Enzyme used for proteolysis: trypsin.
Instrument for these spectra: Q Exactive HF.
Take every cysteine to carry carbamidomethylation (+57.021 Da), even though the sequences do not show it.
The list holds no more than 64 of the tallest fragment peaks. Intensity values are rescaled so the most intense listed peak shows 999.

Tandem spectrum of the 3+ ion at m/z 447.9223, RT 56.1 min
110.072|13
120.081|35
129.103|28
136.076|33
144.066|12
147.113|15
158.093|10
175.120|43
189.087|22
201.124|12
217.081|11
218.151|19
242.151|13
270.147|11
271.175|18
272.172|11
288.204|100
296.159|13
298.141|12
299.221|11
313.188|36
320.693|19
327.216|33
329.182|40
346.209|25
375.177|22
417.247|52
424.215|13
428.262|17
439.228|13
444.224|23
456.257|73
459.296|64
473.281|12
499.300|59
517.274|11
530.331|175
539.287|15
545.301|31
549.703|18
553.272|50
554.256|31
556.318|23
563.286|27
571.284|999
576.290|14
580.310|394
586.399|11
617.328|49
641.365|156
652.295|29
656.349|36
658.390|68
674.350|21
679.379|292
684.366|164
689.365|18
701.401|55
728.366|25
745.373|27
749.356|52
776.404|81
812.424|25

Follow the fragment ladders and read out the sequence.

The precursor sits at m/z 447.9223 with charge 3+, so the neutral mass is 1340.745 Da.

In the y series, reading runs from the C-terminus and begins at water plus a proton (19.018):
y1 147.113: +128.095 = K
y2 218.151: +71.038 = A
y3 346.209: +128.058 = Q
y4 459.296: +113.087 = L/I
y5 530.331: +71.035 = A
y6 658.390: +128.059 = Q
Subtract the last y ion from the whole peptide (MH+): 683.36 = a gap that this step does not resolve

Here is the b series, read from the N-terminus and starting from a proton (1.007):
b? 327.216: +326.209 = a gap that this step does not resolve
b? 456.257: +129.041 = E
b? 571.284: +115.027 = D
b? 684.366: +113.082 = L/I
b? 812.424: +128.058 = Q

So far the sequence reads [gap 326.209]EDLQALQAK, with masses in place of the unread parts. L stands for leucine or isoleucine, which have the same mass.

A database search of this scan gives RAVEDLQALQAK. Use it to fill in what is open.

RAV accounts for the 326.209 gap (calc. 326.207).
Its calculated mass is 1340.741 Da, and the precursor gives 1340.745.

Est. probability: 0.99
Interpreted peaks:
129.10	y1-H2O
147.11	y1
201.12	y2-NH3
218.15	y2
242.15	LQ internal
299.22	a3
313.19	LQA internal
327.22	b3
329.18	y3-NH3
346.21	y3
428.26	a4
439.23	b4-NH3
456.26	b4
459.30	y4
530.33	y5
553.27	b5-H2O
554.26	b5-NH3
571.28	b5
641.37	y6-NH3
658.39	y6
684.37	b6
812.42	b7